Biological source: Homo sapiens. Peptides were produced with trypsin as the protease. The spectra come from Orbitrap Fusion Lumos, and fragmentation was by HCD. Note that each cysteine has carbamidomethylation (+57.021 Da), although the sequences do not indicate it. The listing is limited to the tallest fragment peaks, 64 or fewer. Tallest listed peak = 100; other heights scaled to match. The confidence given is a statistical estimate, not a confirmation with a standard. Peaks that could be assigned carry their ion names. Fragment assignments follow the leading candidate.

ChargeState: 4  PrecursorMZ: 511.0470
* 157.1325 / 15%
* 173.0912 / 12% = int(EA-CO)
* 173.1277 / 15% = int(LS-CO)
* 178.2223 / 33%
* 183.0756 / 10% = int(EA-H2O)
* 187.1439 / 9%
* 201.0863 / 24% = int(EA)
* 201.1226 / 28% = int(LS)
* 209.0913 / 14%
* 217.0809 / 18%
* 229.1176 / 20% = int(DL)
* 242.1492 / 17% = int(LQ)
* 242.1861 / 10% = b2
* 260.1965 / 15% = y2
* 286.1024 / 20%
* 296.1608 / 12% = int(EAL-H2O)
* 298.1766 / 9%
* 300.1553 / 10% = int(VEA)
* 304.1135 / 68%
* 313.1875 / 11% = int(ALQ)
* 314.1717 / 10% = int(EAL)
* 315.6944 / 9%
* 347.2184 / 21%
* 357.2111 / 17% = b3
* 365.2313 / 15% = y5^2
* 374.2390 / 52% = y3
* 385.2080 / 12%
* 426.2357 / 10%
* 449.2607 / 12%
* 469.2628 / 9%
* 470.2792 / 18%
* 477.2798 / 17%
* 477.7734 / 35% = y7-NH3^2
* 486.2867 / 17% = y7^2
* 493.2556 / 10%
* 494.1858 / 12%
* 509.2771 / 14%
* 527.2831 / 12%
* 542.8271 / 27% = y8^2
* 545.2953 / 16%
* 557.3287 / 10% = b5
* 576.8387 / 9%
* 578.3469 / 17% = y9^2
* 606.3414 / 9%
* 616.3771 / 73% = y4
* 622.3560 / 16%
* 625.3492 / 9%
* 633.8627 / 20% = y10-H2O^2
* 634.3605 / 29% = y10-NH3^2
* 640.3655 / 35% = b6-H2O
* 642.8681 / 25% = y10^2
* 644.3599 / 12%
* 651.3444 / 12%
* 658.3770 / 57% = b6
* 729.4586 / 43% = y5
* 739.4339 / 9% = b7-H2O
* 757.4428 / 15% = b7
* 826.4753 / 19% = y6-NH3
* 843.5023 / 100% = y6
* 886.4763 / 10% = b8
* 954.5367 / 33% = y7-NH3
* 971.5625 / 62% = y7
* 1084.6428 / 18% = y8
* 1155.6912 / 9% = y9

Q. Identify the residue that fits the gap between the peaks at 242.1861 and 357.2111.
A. The match is aspartate (D): gap 115.0250, residue mass 115.0269.

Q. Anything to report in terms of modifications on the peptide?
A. Yes, record a diglycine remnant of ubiquitin on K14.

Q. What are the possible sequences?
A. IKDLSTVEALQNLK[GG]NLK [99%]